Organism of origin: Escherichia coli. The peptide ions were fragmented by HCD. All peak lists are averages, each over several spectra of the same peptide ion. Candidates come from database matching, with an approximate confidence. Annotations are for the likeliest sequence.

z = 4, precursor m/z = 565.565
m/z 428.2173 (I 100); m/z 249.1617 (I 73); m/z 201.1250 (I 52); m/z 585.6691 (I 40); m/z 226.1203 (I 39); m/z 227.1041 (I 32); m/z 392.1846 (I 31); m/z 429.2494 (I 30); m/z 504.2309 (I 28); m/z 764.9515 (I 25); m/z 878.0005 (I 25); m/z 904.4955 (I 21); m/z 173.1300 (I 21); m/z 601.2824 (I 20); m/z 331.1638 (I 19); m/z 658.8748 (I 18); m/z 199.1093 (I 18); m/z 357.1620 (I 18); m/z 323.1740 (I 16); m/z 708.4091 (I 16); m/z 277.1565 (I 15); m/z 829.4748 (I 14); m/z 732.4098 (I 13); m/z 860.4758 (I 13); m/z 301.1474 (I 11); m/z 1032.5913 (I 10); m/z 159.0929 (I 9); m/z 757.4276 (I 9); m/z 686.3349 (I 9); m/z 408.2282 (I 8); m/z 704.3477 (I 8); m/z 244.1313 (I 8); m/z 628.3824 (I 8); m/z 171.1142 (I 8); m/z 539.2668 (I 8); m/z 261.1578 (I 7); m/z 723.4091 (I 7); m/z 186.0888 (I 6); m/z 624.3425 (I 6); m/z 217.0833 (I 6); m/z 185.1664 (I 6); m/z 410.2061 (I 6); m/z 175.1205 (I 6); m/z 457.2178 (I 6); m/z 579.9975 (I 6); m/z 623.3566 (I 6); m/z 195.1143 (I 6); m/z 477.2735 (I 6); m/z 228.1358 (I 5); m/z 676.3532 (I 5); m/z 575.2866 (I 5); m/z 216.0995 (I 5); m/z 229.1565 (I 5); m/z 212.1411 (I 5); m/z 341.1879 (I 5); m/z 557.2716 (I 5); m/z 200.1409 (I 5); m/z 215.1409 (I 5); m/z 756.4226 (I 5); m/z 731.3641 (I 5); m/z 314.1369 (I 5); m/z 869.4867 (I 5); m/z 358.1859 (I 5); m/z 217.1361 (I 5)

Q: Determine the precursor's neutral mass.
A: 2258.231 Da [(m/z − 1.00728) × 4].

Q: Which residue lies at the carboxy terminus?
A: Lysine [K].

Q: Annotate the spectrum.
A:
mz,ion
244.1313,y(2)-NH3
249.1617,a(2)
261.1578,y(2)
277.1565,b(2)
392.1846,b(3)
429.2494,y(4)
585.6691,y(16)(3+)
623.3566,y(11)(2+)
624.3425,internal PELVAN
628.3824,y(6)
658.8748,y(12)(2+)
708.4091,y(13)(2+)
731.3641,b(6)
757.4276,y(7)
764.9515,y(14)(2+)
829.4748,y(15)(2+)
869.4867,y(16)-NH3(2+)
878.0005,y(16)(2+)
904.4955,y(8)
1032.5913,y(9)

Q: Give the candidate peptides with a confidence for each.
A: {"YIDIPELVANVKFEAKPANK": "near certain, 99%"}

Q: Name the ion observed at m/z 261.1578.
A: It is y(2) at m/z 261.1578: the last 2 residues (NK), charge 1+.

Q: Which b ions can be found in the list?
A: b2, b3 and b6.

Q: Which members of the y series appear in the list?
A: y2, y4, y6, y7, y8, y9, y11, y12, y13, y14, y15 and y16.